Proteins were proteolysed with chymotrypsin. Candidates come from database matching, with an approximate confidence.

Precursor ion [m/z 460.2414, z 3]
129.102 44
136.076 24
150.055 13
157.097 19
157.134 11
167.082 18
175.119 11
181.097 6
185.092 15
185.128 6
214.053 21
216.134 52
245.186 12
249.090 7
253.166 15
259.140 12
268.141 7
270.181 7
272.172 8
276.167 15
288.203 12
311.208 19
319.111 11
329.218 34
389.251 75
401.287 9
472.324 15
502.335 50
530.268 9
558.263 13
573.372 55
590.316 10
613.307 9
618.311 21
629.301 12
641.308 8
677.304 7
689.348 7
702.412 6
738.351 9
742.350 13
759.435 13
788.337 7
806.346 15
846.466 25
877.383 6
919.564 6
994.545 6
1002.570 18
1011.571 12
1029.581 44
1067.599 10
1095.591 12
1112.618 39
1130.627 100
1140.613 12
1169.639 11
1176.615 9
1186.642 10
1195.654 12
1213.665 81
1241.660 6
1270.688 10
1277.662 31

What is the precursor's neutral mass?
Mass (neutral) 1377.702 Da, computed as (m/z − 1.00728) × 3.

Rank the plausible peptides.
1. TM(ox)QRSGEAIIRT [0.99]

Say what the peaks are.
1130.627 [y10], 1213.665 [y11-CH4SO], 389.251 [y3], 573.372 [y5], 502.335 [y4], 1112.618 [y10-H2O], 1277.662 [y11], 846.466 [y8], 1002.570 [y9], 276.167 [y2], 185.092 [b2-CH4SO], 806.346 [b7], 759.435 [y7], 742.350 [b7-CH4SO], 1195.654 [b11-CH4SO], 259.140 [y2-NH3], 613.307 [b6-CH4SO], 677.304 [b6], 249.090 [b2], 788.337 [b7-H2O], 702.412 [y6], 877.383 [b8]

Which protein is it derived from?
Glutamate dehydrogenase (gdh-1, Q23621), residues 491 to 502.

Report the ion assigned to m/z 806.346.
m/z 806.346 is due to b7, that is, the first 7 residues (TMQRSGE), charge 1+.